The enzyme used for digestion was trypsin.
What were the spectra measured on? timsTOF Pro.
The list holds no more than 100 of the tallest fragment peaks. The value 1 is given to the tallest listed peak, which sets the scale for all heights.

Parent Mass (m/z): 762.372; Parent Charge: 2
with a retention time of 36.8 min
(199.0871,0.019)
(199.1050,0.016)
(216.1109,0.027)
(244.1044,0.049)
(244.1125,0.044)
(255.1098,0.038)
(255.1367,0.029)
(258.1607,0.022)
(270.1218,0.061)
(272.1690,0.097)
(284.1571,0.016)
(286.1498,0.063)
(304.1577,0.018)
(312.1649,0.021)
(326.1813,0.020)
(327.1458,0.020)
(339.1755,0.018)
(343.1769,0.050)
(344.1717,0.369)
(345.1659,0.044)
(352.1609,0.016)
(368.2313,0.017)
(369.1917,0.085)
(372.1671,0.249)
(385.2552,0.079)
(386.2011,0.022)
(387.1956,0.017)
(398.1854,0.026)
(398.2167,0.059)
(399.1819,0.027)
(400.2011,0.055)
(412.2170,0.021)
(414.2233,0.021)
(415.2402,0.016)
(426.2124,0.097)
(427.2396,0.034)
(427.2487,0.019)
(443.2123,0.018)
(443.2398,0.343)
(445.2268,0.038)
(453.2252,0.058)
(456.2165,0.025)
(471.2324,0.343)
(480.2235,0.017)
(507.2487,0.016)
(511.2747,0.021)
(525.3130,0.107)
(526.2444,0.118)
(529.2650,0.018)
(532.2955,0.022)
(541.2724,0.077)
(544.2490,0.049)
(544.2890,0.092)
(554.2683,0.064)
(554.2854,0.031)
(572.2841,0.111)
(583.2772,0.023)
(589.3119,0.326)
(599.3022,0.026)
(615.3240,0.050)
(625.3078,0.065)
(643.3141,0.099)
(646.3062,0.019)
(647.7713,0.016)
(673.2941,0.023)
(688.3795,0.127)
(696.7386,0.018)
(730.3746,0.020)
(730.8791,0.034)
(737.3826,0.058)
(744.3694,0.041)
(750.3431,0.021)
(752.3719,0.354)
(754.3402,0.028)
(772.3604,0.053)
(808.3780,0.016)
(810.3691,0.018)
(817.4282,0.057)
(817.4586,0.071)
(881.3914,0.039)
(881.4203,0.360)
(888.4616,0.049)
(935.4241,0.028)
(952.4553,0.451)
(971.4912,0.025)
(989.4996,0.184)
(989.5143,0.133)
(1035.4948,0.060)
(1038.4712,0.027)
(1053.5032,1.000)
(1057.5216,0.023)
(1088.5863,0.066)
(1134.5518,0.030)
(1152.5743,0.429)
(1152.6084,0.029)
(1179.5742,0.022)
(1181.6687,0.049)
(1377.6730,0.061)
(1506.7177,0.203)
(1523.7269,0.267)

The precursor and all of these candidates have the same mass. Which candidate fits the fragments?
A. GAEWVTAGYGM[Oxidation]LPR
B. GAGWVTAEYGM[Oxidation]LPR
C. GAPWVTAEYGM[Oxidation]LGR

GAGWVTAEYGM[Oxidation]LPR, option B. How many b and y ions does each candidate match? 7 for A, 15 for B and 2 for C.

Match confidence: 99%
Peaks accounted for: y2 = 272.1690 | y3 = 385.2552 | y4 = 532.2955 | y5 = 589.3119 | y6 = 752.3719 | y7 = 881.4203 | y8 = 952.4553 | y9 = 1053.5032 | y10 = 1152.5743 | b4 = 372.1671 | b5 = 471.2324 | b6 = 572.2841 | b7 = 643.3141 | b8 = 772.3604 | b9 = 935.4241 | y3-NH3 = 368.2313 | y5-CH4SO = 525.3130 | y6-CH4SO = 688.3795 | y8-CH4SO = 888.4616 | y9-CH4SO = 989.4996 | y9-H2O = 1035.4948 | y10-H2O = 1134.5518 | y12-H2O = 1377.6730 | b5-H2O = 453.2252 | b6-H2O = 554.2683 | b7-H2O = 625.3078 | b8-H2O = 754.3402 | a4 = 344.1717 | a5 = 443.2398 | a6 = 544.2890 | a7 = 615.3240 | a8 = 744.3694 | prec = 1523.7269 | GWV internal = 343.1769